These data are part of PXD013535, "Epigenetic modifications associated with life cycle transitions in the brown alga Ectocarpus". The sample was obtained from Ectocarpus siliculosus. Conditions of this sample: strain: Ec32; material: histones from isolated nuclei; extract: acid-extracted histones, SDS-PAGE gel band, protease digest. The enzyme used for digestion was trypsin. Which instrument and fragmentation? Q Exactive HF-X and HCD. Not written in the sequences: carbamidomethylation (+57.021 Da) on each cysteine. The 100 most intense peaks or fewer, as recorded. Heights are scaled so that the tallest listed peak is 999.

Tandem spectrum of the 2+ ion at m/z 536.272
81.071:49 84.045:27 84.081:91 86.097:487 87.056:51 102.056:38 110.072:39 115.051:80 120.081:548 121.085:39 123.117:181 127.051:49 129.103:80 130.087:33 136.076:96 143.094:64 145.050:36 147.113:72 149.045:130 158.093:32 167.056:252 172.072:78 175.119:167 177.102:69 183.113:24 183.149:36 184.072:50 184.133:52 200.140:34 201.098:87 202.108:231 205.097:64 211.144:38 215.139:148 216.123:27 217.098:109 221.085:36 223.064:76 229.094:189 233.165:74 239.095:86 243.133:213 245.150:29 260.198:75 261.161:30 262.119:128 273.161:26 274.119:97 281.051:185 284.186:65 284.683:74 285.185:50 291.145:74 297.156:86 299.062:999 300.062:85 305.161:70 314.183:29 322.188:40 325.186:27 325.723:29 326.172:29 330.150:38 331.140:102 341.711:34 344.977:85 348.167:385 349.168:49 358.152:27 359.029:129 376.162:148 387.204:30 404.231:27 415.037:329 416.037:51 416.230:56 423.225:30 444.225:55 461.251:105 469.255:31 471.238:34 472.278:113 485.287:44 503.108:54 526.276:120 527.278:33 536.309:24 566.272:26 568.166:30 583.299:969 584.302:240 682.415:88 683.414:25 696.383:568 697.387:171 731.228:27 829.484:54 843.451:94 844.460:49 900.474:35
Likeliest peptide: GGGGFLGGFFR, high
Formula: C51H70N14O12
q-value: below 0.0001
Source protein: Trehalose 6-phosphate synthase, family GT20 / Trehalose 6-phosphate phosphatase (TPS, D7FL73)
Protein's organism: Ectocarpus siliculosus
Order not shown by the fragments: none
Assigned peaks: 175.119 [y1], 322.188 [y2], 469.255 [y3], 526.276 [y4], 583.299 [y5], 696.383 [y6], 843.451 [y7], 900.474 [y8], 115.051 [b2], 172.072 [b3], 229.094 [b4], 376.162 [b5], 158.093 [y1-17], 305.161 [y2-17], 566.272 [y5-17], 358.152 [b5-18], 471.238 [b6-18], 87.056 [a2], 201.098 [a4], 348.167 [a5], 262.119 [internal GGF], 86.097 [imm(L/I)], 120.081 [imm(F)], 121.085 [imm(F) iso1], 349.168 [a5 iso1], 527.278 [y4 iso1], 584.302 [y5 iso1], 697.387 [y6 iso1], 844.460 [y7 iso1]